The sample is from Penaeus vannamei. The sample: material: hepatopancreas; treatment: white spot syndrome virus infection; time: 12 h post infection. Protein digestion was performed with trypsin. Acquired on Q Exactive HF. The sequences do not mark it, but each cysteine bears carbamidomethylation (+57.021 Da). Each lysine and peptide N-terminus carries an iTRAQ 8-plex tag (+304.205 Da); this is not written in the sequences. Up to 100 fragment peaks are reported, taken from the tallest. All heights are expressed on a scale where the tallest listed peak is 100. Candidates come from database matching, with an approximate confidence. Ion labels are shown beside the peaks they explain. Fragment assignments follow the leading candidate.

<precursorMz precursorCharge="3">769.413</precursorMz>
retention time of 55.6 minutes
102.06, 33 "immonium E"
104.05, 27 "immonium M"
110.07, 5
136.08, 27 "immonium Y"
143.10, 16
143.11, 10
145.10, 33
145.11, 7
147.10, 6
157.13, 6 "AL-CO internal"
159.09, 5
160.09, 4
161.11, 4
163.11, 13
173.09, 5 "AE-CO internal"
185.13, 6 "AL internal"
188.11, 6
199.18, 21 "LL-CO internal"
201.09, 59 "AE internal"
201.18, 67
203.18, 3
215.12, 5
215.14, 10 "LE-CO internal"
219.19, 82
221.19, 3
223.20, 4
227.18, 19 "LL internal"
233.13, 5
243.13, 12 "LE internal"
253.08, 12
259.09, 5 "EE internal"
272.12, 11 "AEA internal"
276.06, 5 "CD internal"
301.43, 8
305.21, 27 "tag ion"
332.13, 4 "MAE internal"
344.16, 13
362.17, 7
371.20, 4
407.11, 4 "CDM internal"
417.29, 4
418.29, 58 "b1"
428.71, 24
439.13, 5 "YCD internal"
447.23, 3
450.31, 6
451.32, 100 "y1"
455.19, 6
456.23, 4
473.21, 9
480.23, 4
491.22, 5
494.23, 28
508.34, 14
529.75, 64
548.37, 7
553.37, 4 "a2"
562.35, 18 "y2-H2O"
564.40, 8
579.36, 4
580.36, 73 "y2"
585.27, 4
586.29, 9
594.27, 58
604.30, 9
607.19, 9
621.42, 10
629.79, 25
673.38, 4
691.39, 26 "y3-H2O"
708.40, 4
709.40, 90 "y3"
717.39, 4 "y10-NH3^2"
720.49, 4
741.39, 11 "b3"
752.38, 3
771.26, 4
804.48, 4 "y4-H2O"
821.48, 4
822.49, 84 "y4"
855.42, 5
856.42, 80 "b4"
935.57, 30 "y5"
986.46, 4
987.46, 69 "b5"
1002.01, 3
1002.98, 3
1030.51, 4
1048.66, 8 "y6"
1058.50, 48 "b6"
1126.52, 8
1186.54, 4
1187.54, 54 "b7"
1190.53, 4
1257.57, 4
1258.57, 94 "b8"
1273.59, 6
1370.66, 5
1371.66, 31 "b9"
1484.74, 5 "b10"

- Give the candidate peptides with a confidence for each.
  LYCDMAEALLLEEK
How sure: confident, 99%
Next best: n/a
Apparently also in the isolation window: YEEVDDAFYM[Oxidation]VIGK, charge 3, m/z 768.40; its peaks: 508.34 -> y2 | 621.42 -> y3 | 720.49 -> y4 | 1126.52 -> b7 | 1273.59 -> b8